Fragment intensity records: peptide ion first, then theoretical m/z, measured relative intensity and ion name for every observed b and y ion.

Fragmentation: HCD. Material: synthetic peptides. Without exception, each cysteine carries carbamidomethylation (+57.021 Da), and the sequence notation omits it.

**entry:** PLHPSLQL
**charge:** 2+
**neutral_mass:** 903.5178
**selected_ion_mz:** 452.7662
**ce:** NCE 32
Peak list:
(773.430, 24%) b7
(645.372, 67%) b6
(557.329, 7%) y5
(532.288, 54%) b5
(445.256, 4%) b4
(387.219, 15%) b7^2
(348.203, 100%) b3
(323.190, 11%) b6^2
(266.648, 42%) b5^2
(260.160, 7%) y2
(211.144, 3%) b2
(132.102, 49%) y1

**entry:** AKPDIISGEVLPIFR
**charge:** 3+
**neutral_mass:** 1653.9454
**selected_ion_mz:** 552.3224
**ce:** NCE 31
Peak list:
(1123.636, 3%) b11
(1017.573, 5%) y9
(1010.552, 25%) b10
(930.541, 3%) y8
(911.483, 25%) b9
(873.519, 2%) y7
(782.441, 3%) b8
(744.477, 8%) y6
(725.419, 2%) b7
(645.408, 21%) y5
(638.387, 4%) b6
(532.324, 100%) y4
(525.303, 5%) b5
(456.245, 3%) b9^2
(435.271, 5%) y3
(323.208, 4%) y5^2
(322.187, 4%) y2
(266.666, 28%) y4^2
(200.139, 5%) b2
(175.119, 4%) y1

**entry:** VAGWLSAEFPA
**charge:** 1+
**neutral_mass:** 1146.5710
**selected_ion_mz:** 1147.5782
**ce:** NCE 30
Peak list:
(961.478, 28%) b9
(814.409, 73%) b8
(685.367, 39%) b7
(614.330, 12%) b6
(527.298, 65%) b5
(414.214, 66%) b4
(334.176, 42%) y3
(228.134, 30%) b3
(187.108, 100%) y2
(171.113, 15%) b2

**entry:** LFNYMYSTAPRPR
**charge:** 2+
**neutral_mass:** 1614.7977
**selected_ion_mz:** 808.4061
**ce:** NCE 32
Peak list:
(1355.652, 25%) y11
(1344.641, 20%) b11
(1241.609, 31%) y10
(1078.546, 65%) y9
(947.506, 82%) y8
(832.370, 9%) b6
(784.442, 66%) y7
(751.864, 64%) y12^2
(697.410, 21%) y6
(678.330, 100%) y11^2
(669.307, 13%) b5
(621.308, 37%) y10^2
(596.363, 21%) y5
(539.777, 14%) y9^2
(538.266, 38%) b4
(525.326, 40%) y4
(474.257, 13%) y8^2
(375.203, 100%) b3
(272.172, 55%) y2
(261.160, 64%) b2
(175.119, 37%) y1

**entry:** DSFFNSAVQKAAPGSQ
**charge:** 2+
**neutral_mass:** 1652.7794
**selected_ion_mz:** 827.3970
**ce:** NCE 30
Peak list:
(1266.611, 25%) b12
(1195.574, 9%) b11
(1157.591, 4%) y12
(1043.548, 6%) y11
(956.516, 5%) y10
(885.479, 10%) y9
(868.384, 2%) b8
(786.410, 7%) y8
(658.352, 8%) y7
(611.246, 3%) b5
(459.220, 12%) y5
(388.183, 100%) y4
(350.135, 8%) b3
(291.130, 3%) y3
(234.108, 13%) y2
(147.076, 15%) y1

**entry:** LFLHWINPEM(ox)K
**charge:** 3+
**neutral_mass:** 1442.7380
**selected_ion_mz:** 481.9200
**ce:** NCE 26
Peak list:
(1070.509, 4%) y8
(933.450, 37%) y7
(924.509, 8%) b7
(810.466, 15%) b6
(747.371, 14%) y6
(697.382, 27%) b5
(665.834, 100%) y10^2
(634.286, 39%) y5
(592.300, 90%) y9^2
(535.758, 43%) y8^2
(520.244, 81%) y4
(511.303, 10%) b4
(462.758, 8%) b7^2
(423.191, 4%) y3
(349.195, 5%) b5^2
(317.647, 4%) y5^2
(294.148, 18%) y2
(261.160, 25%) b2
(260.625, 37%) y4^2
(147.113, 5%) y1

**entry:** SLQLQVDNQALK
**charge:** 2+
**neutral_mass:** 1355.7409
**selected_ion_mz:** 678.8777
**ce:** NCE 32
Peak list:
(1156.632, 15%) y10
(1097.559, 1%) b10
(1028.573, 88%) y9
(915.489, 80%) y8
(898.463, 40%) b8
(787.431, 91%) y7
(688.362, 77%) y6
(669.393, 3%) b6
(578.820, 3%) y10^2
(573.336, 38%) y5
(570.325, 21%) b5
(514.790, 2%) y9^2
(459.293, 13%) y4
(458.248, 2%) y8^2
(442.266, 29%) b4
(331.234, 19%) y3
(329.182, 100%) b3
(260.197, 16%) y2
(201.123, 63%) b2
(147.113, 23%) y1

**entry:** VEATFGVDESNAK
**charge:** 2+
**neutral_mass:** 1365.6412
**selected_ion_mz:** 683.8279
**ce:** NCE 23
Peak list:
(1267.580, 4%) y12
(1138.537, 65%) y11
(1067.500, 40%) y10
(966.453, 67%) y9
(948.431, 2%) b9
(819.388, 100%) b8
(762.363, 17%) y7
(704.361, 10%) b7
(663.294, 56%) y6
(634.294, 15%) y12^2
(605.293, 6%) b6
(569.772, 23%) y11^2
(548.271, 27%) b5
(534.254, 6%) y10^2
(483.730, 10%) y9^2
(419.225, 10%) y4
(401.203, 29%) b4
(332.193, 4%) y3
(300.155, 40%) b3
(229.118, 81%) b2
(218.150, 4%) y2
(147.113, 12%) y1

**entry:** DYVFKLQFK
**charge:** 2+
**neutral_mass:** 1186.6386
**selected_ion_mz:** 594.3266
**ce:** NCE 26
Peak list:
(1041.540, 6%) b8
(909.556, 45%) y7
(894.472, 9%) b7
(810.487, 100%) y6
(766.413, 8%) b6
(663.419, 31%) y5
(653.329, 2%) b5
(536.813, 41%) y8^2
(535.324, 21%) y4
(525.234, 4%) b4
(455.281, 52%) y7^2
(422.240, 8%) y3
(405.747, 8%) y6^2
(378.166, 33%) b3
(294.181, 14%) y2
(279.098, 71%) b2
(147.113, 10%) y1

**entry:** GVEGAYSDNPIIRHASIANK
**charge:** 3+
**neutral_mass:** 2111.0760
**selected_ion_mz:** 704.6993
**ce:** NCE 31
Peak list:
(1219.727, 7%) y11
(1009.590, 7%) y9
(978.500, 49%) y18^2
(913.979, 100%) y17^2
(896.506, 12%) y8
(885.468, 26%) y16^2
(849.950, 91%) y15^2
(768.418, 85%) y14^2
(740.405, 6%) y7
(724.902, 21%) y13^2
(667.389, 42%) y12^2
(610.367, 23%) y11^2
(603.346, 7%) y6
(532.309, 11%) y5
(445.277, 7%) y4
(414.198, 11%) b5
(343.161, 7%) b4
(332.193, 17%) y3
(286.140, 11%) b3
(261.156, 16%) y2
(157.097, 54%) b2
(147.113, 13%) y1